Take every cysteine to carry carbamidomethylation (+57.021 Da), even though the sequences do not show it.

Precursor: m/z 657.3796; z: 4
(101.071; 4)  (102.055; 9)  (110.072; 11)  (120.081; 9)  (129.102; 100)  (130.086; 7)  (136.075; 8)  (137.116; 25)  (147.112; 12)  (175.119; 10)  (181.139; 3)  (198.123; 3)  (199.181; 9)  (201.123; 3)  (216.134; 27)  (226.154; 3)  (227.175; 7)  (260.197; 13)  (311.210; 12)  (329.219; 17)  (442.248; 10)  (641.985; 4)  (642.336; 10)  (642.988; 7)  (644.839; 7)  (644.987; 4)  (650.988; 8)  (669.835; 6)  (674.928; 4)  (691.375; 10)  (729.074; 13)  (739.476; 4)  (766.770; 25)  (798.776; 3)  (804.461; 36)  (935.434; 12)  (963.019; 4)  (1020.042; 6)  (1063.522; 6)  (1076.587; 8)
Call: SKLILFPRKPSAPKKGDSSAEELK
Certainty: 90%
PTMs: none | Calculated monoisotopic mass: 2625.4854 Da | Precursor mass error: +1.5 ppm | Intensity explained: 71% | Cleavages seen: 10 of 23 | From protein: Large ribosomal subunit protein eL13 (RPL13, P26373) | Protein's organism: Homo sapiens | Order not fixed by the main ion series: S1-K2, P7-A12, P13-K14, G16-E22
Fragment annotation: 147.112 = y1; 260.197 = y2; 935.434 = y9; 1063.522 = y10; 644.839 = y12 2+; 963.019 = y18 2+; 691.375 = y19 3+; 729.074 = y20 3+; 766.770 = y21 3+; 804.461 = y22 3+; 216.134 = b2; 329.219 = b3; 129.102 = y1-H2O; 130.086 = y1-NH3; 198.123 = b2-H2O; 311.210 = b3-H2O; 199.181 = LI-CO internal; 226.154 = KP internal; 227.175 = LI internal; 102.055 = Imm-E; 120.081 = Imm-F

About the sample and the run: This sample is of Homo sapiens origin. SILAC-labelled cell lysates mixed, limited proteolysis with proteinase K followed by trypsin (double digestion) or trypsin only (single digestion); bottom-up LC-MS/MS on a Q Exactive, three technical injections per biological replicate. The sample: material: cell lysate; method: SILAC, Q Exactive; silac pair: MCF-10A vs MCF-7. For digestion, trypsin was used. The fragments were produced by HCD.